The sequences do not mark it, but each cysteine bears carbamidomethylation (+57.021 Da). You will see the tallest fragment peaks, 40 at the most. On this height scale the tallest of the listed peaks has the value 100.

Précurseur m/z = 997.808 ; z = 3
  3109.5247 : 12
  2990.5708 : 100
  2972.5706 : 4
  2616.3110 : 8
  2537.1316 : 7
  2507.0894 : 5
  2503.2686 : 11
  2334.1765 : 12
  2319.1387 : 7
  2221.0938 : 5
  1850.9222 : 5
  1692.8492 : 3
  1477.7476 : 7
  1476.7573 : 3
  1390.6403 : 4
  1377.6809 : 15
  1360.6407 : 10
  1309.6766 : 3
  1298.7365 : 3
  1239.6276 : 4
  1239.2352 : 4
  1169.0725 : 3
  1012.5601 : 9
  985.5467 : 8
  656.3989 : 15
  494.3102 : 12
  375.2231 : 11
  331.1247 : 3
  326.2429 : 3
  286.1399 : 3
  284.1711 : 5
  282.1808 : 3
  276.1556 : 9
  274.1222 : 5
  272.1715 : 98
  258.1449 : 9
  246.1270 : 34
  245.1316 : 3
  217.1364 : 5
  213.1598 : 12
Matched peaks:
y2 +PR	272.1715
y22	2537.1316
b2 +VL	213.1598
b3 +L	326.2429
internal GEV	286.1399
Likeliest peptide: VLLEAEQCAIRSWGEVCDMTAGKDPR
Probability correct: 60%
Neutral mass: 2990.402 Da

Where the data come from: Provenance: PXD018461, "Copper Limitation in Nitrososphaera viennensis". The sample is from Nitrososphaera viennensis EN76. The protein sample was treated with trypsin for digestion. Data were collected on Q Exactive Plus. Multiply charged fragments may be listed at their singly charged m/z, since the data were charge-deconvoluted.